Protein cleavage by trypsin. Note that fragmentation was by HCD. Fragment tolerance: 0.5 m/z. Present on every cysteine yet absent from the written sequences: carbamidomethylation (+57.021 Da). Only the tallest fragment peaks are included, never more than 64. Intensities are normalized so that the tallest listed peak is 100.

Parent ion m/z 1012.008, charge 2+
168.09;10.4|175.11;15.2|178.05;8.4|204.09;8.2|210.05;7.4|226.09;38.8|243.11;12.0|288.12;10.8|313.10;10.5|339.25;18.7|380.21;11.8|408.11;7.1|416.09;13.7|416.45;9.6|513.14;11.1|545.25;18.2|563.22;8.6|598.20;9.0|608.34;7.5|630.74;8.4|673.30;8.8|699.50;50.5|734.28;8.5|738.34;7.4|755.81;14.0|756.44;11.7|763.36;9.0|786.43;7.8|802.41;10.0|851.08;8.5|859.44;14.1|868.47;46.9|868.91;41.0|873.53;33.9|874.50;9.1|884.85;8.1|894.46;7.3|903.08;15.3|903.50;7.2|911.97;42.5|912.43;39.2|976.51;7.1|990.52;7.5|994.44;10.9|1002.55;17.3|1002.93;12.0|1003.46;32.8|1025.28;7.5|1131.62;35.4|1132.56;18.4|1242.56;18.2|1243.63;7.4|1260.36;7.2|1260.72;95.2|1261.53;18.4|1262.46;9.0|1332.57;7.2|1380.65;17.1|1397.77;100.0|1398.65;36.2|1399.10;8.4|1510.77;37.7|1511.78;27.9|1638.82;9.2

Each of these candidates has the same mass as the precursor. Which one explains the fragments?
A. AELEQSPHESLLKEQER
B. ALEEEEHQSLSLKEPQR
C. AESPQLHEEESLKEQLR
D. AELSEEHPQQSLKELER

Select C (AESPQLHEEESLKEQLR). Matched b and y ion counts: 7 for A, 2 for B, 21 for C and 5 for D.

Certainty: near certain
Fragment annotation: 175.11 [y1] | 288.12 [b3 or y2] | 416.45 [y3] | 513.14 [b5] | 545.25 [y4] | 608.34 [b6-H2O] | 630.74 [y10^2] | 673.30 [y5] | 699.50 [y11^2] | 755.81 [y12^2] | 763.36 [b7] | 786.43 [y6] | 859.44 [y14-H2O^2 or b15-H2O^2] | 868.47 [y14^2 or b15^2] | 873.53 [y7] | 874.50 [y7 13C] | 903.08 [y15-H2O^2] | 911.97 [y15^2] | 976.51 [y16^2] | 1002.55 [y8] | 1002.93 [precursor-H2O^2] | 1131.62 [y9] | 1132.56 [y9 13C] | 1242.56 [y10-H2O] | 1260.72 [y10] | 1261.53 [y10 13C] | 1332.57 [b12-H2O] | 1380.65 [y11-NH3] | 1397.77 [y11] | 1398.65 [y11 13C] | 1510.77 [y12] | 1511.78 [y12 13C] | 1638.82 [y13]